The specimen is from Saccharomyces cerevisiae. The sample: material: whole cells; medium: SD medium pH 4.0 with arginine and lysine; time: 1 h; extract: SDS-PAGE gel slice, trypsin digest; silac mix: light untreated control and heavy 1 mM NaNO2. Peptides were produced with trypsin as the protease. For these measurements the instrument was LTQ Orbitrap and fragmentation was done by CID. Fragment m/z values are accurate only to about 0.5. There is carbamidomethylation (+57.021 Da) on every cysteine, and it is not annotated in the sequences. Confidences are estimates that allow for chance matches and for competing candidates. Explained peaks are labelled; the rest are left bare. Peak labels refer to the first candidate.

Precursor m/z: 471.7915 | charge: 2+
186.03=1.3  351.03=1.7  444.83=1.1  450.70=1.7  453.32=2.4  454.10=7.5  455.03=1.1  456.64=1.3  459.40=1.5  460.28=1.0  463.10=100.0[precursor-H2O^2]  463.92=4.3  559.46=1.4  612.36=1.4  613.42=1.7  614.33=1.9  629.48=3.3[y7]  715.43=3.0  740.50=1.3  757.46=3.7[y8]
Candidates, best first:
- GKQAVAALGK (prob. 0.90)
Chemical formula: C41H75N13O12
Calculated mass: 941.5658 Da
Bond coverage: 2 of 9
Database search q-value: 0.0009
Protein: Inosine triphosphate pyrophosphatase (HAM1, P47119)
Organism: Saccharomyces cerevisiae
Measured neutral mass: 941.568 Da
Order not shown by the fragments: G1-K2, A4-K10